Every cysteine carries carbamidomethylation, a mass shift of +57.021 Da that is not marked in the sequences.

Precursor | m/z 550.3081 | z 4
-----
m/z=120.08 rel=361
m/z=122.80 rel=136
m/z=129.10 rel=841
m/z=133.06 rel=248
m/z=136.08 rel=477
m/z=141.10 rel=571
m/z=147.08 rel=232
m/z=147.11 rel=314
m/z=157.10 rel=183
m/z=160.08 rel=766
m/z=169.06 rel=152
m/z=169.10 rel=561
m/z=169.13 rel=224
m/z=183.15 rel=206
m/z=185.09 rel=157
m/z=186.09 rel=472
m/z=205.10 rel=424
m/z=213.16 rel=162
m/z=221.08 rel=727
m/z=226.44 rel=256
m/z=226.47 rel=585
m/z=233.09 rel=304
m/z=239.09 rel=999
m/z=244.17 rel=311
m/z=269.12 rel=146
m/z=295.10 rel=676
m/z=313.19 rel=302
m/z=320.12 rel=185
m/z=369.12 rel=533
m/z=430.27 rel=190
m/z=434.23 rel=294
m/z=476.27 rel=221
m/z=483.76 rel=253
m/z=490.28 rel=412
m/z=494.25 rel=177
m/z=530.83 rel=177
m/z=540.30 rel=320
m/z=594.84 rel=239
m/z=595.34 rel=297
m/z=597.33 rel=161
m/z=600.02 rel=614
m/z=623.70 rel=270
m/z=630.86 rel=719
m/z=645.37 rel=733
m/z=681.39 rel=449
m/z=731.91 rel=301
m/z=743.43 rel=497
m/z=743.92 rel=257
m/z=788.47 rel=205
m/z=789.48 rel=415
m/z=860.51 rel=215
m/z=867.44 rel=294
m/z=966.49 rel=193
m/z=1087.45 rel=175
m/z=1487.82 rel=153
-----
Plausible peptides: {"MTPAPSKPVPILVGGHADAALR": "90%"}
Elemental formula: C98H164N28O27S
Explained intensity: 24%
Bonds covered: 9 of 21
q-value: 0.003
Precursor neutral mass: 2197.203 Da
What each peak is: 645.37 (y13^2); 600.02 (y18^3); 743.43 (y15^2); 205.10 (a2); 540.30 (y11^2); 233.09 (b2); 313.19 (internal PSK); 867.44 (y9); 434.23 (y9^2); 623.70 (y19^3); 483.76 (y10^2); 966.49 (y10); 430.27 (y4)

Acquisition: Sample conditions: organism: Mycobacterium smegmatis; material: cell lysate immunoprecipitate; treatment: anti-FLAG pull-down; time: 12 h growth. The digesting enzyme was trypsin. Fragmentation by HCD; spectra measured on orbitrap.